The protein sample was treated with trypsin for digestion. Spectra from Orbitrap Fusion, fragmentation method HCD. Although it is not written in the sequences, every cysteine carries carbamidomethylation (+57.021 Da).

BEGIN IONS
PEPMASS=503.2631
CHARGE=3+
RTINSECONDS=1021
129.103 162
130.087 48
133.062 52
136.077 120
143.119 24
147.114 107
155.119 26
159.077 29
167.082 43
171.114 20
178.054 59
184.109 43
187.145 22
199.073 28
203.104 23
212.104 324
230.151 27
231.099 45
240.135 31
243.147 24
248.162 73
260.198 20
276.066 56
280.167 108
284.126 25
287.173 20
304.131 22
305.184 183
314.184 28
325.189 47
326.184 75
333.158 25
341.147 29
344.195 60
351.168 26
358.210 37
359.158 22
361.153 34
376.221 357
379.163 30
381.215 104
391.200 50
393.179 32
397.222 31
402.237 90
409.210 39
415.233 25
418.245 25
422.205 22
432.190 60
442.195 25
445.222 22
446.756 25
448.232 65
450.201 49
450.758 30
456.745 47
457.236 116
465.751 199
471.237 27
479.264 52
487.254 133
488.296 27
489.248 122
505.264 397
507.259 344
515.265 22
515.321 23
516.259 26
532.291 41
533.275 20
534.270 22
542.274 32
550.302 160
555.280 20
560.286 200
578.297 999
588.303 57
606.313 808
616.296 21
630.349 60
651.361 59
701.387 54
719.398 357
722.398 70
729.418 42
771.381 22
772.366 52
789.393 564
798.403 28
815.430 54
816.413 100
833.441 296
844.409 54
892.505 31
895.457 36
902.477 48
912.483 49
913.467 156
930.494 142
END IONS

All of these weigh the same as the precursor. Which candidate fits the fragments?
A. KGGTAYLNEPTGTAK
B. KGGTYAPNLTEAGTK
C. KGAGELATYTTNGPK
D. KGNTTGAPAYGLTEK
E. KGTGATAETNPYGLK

Option: B; peptide: KGGTYAPNLTEAGTK.

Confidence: 0.99
Peak labels: 129.10 (y1-H2O), 130.09 (y1-NH3), 136.08 (immonium Y), 147.11 (y1), 159.08 (internal GT), 184.11 (internal PN-CO), 203.10 (internal TE-CO), 212.10 (internal PN), 230.15 (y2-H2O), 231.10 (internal TE), 243.15 (b3), 248.16 (y2), 287.17 (y3-H2O), 305.18 (y3), 325.19 (internal PNL), 326.18 (b4-H2O), 344.20 (b4), 358.21 (y4-H2O), 359.16 (internal TEAG), 376.22 (y4), 379.16 (internal GGTY), 393.18 (internal GTYA), 456.75 (y9-H2O²⁺), 457.24 (y9-NH3²⁺), 465.75 (y9²⁺), 479.26 (a5), 487.25 (y5-H2O), 489.25 (b5-H2O), 505.26 (y5), 507.26 (b5), 550.30 (a6), 555.28 (internal PNLTE), 560.29 (b6-H2O), 578.30 (b6), 588.30 (y6-H2O), 606.31 (y6), 701.39 (y7-H2O), 719.40 (y7), 771.38 (b8-H2O), 772.37 (b8-NH3), 789.39 (b8), 815.43 (y8-H2O), 816.41 (y8-NH3), 833.44 (y8), 902.48 (b9), 912.48 (y9-H2O), 913.47 (y9-NH3), 930.49 (y9)
Likely also present: DCVDIPASK (2+), giving 276.07 (b2), 402.24 (y4), 515.32 (y5), 630.35 (y6), 729.42 (y7)